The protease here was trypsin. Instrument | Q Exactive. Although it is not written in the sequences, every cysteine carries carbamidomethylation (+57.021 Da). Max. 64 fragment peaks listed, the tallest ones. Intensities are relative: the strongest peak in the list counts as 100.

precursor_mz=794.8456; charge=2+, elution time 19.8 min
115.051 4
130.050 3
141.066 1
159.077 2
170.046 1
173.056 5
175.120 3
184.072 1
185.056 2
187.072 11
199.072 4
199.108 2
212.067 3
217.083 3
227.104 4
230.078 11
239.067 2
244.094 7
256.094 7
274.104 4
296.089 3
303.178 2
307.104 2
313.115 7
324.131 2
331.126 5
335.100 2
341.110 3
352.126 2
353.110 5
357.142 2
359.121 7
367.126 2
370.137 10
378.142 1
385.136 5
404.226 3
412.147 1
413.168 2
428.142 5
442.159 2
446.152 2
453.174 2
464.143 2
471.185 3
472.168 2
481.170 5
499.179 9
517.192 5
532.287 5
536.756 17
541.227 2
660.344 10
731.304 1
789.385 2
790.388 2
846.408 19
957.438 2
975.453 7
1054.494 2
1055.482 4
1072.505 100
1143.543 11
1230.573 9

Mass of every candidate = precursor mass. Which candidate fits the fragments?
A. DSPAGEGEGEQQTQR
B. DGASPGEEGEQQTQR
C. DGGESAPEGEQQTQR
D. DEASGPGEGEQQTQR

C, peptide DGGESAPEGEQQTQR. Compare the matched b and y ions: 8 for A, 11 for B, 17 for C and 8 for D.

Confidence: 0.99
Fragment assignments: internal GG 115.05; internal SA-H2O 141.07; internal SA 159.08; b2 173.06; y1 175.12; internal GE 187.07; internal ES-H2O 199.07; internal PE-CO 199.11; b3-H2O 212.07; internal ES 217.08; internal PE 227.10; b3 230.08; internal GGE 244.09; internal GES-H2O 256.09; internal GES 274.10; y2 303.18; a4 331.13; b4-H2O 341.11; b4 359.12; y3 404.23; internal PEGE 413.17; b5-H2O 428.14; b5 446.15; b6-H2O 499.18; b6 517.19; y4 532.29; y9++ 536.76; internal PEGEQ 541.23; y5 660.34; y6 789.39; y7 846.41; y8-H2O 957.44; y8 975.45; y9-H2O 1054.49; y9-NH3 1055.48; y9 1072.51; y10 1143.54; y11 1230.57